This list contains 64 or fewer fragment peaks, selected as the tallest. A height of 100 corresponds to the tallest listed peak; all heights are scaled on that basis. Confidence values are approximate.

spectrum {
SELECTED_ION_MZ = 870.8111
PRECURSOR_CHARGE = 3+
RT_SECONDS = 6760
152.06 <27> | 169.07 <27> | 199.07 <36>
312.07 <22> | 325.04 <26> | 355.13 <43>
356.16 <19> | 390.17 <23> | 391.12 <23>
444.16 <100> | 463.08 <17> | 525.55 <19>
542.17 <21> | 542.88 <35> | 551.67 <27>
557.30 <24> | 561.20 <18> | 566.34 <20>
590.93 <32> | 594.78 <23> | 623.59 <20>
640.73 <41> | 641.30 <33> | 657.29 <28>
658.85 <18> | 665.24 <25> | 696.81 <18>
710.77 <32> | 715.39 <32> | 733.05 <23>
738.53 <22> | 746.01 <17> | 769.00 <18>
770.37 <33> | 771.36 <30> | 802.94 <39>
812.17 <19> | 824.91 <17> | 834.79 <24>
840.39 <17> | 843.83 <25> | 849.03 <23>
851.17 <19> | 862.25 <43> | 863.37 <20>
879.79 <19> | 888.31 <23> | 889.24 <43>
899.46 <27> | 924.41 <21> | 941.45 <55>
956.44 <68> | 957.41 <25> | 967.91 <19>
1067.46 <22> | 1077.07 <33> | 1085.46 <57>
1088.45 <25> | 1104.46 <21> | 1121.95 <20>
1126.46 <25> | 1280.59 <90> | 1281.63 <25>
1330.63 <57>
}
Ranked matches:
1. LITDKTVGIM(+15.99)LEPVQGEGGVIPATR: good
Error: +0.6 ppm | Explained intensity: 38% | Bond coverage: 9 of 24 | Protein match: Acetylornithine aminotransferase (argD, Q0K7C1) | Location: 175-199 | Protein's organism: Cupriavidus necator | Measured neutral mass: 2609.411 Da
Labelled peaks:
444.16: y(4)
557.30: y(5)
770.37: y(8)
899.46: y(9)
956.44: y(10)
542.88: y(11)^2
1280.59: y(13)
640.73: y(13)^2
941.45: b(9)
1088.45: b(10)
1330.63: b(12)
1067.46: y(11)-NH3
924.41: b(9)-NH3
199.07: a(2)
657.29: b(12)-NH3^2 or b(12)-H2O^2
957.41: y(10) 13C
1281.63: y(13) 13C

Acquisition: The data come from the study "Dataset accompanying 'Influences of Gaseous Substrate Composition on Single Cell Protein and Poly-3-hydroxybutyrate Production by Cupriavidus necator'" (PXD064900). This sample is of Cupriavidus necator H16 origin. Conditions of this sample: strain: H16 (ATCC 17699); material: cell pellet; medium: defined minimal medium DSM 55 modified. Proteins were subjected to digestion with trypsin. Run on Orbitrap Fusion Lumos. MS2 resolution: low (0.5 m/z tolerance).